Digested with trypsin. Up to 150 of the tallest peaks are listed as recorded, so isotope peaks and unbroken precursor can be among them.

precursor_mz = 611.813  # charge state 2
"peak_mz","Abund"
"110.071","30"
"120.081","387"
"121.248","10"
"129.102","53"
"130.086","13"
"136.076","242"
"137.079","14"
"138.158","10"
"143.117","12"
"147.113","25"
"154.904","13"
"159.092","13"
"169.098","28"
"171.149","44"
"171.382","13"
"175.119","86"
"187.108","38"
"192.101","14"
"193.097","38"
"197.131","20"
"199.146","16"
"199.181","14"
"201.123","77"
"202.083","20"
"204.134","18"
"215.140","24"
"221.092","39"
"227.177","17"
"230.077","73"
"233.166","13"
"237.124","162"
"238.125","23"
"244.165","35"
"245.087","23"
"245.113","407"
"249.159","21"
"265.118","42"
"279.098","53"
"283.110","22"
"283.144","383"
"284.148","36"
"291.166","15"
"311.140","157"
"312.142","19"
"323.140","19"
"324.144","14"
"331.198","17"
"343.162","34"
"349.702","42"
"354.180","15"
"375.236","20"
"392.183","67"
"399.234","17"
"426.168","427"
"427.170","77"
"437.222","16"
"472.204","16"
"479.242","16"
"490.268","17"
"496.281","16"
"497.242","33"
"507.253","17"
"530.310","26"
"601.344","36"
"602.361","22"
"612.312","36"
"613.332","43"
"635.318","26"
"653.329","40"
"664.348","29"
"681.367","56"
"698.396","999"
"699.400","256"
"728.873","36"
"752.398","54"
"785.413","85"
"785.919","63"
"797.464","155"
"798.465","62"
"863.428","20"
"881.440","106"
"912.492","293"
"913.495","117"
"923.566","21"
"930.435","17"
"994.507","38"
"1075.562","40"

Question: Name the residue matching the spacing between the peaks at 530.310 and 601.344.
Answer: That is a gap of 71.034, so it matches alanine (A) (residue mass 71.037).

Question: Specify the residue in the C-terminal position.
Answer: Arginine, i.e. R.

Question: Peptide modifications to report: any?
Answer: Negative.

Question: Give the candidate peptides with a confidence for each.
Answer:
1) FYDVPANQLR (firm)

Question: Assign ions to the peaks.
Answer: imm. F (120.08), imm. Y (136.08), imm. Y M+1 (137.08), PA internal (169.10), y1 (175.12), VP internal (197.13), YD internal (279.10), a2 (283.14), a2 M+1 (284.15), b2 (311.14), b2 M+1 (312.14), y6²⁺ (349.70), y7²⁺ (399.23), b3 (426.17), b3 M+1 (427.17), y4 (530.31), y5 (601.34), y6-NH3 (681.37), y6 (698.40), y6 M+1 (699.40), y7 (797.46), y7 M+1 (798.47), y8 (912.49), y8 M+1 (913.50), y9 (1075.56)